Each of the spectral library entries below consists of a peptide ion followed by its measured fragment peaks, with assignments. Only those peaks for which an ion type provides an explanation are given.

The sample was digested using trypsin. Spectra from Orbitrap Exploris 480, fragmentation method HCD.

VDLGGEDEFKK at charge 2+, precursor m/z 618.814
120.082 / 0.02 F immonium,
129.103 / 0.21 y1-H2O,
130.087 / 0.04 y1-NH3,
143.119 / 0.03 internal LG-CO,
147.114 / 0.12 y1,
171.115 / 0.05 internal LG,
187.109 / 0.17 a2,
201.124 / 0.17 internal DL-CO,
215.104 / 0.34 b2,
229.120 / 0.10 internal DL,
275.209 / 0.08 y2,
276.174 / 0.07 internal FK,
286.143 / 0.03 internal DLG,
302.100 / 0.02 internal GED,
328.191 / 0.04 b3,
359.123 / 0.02 internal GGED,
385.208 / 0.03 b4,
422.277 / 0.09 y3,
426.710 / 0.04 y7^2,
455.224 / 0.14 y8^2,
511.764 / 0.51 y9^2,
551.323 / 0.07 y4,
560.270 / 0.03 y10-H2O^2,
569.279 / 0.18 y10^2,
609.811 / 0.06 parent-H2O^2,
648.337 / 0.03 y5-H2O,
666.350 / 0.12 y5,
795.395 / 0.07 y6,
852.415 / 0.31 y7,
909.436 / 1.00 y8,
1004.508 / 0.02 y9-H2O,
1022.522 / 0.39 y9,
1137.550 / 0.32 y10
Match probability: 0.99